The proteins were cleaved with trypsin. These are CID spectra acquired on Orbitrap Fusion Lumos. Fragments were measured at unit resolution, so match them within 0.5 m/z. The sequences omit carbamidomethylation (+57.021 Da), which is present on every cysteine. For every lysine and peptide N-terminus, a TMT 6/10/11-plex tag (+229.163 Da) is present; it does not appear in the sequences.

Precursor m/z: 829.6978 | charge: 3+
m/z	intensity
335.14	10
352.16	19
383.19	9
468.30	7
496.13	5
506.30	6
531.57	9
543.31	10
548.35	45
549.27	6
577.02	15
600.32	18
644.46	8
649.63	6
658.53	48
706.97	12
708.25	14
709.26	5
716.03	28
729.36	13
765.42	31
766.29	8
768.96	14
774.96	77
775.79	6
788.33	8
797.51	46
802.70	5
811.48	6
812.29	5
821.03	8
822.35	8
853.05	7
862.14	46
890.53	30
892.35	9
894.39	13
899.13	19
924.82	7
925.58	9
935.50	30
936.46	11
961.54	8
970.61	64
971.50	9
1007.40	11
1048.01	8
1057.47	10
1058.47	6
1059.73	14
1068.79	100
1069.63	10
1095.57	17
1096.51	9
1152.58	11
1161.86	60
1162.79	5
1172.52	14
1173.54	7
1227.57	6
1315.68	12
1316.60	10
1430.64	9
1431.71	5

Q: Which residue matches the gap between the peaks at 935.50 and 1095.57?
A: The separation is 160.07, consistent with cysteine (C) with carbamidomethylation at residue mass 160.03.

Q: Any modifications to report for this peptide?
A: No, none to report.

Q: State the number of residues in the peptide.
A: Number of residues: 19.

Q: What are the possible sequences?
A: LYDSGGLCGYDYEGCPVWF
Reliability: 99%

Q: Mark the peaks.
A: y2 at 352.16, b5++ at 383.19, b7++ at 468.30, b2 at 506.30, y4 at 548.35, y4 iso1 at 549.27, b9++ at 577.02, b10++ at 658.53, b11-H2O++ at 706.97, y5 at 708.25, y5 iso1 at 709.26, b11++ at 716.03, b5 or y6 at 765.42, b12-H2O++ at 788.33, b12++ at 797.51, b6 at 822.35, b13++ at 862.14, b14++ at 890.53, y7 at 894.39, b7 at 935.50, b7 iso1 at 936.46, b15-H2O++ at 961.54, b15++ at 970.61, y8 at 1057.47, y8 iso1 at 1058.47, b17-H2O++ at 1059.73, b17++ at 1068.79, b8 at 1095.57, b8 iso1 at 1096.51, b9 at 1152.58, b18++ at 1161.86, y9 at 1172.52, y9 iso1 at 1173.54, b10 at 1315.68, b10 iso1 at 1316.60, b11 at 1430.64, b11 iso1 at 1431.71

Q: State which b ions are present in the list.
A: b2, b5, b6, b7, b8, b9, b10, b11, b12, b13, b14, b15, b17 and b18.

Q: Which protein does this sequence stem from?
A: Similar to SEC14 (S. cerevisiae)-like 2 (Predicted), isoform CRA_a (RGD1565810_predicted, A6IKE3), residues 28 to 46; the same sequence is also encoded elsewhere (other genes: 1).

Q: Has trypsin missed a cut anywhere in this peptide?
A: Missed sites: 0.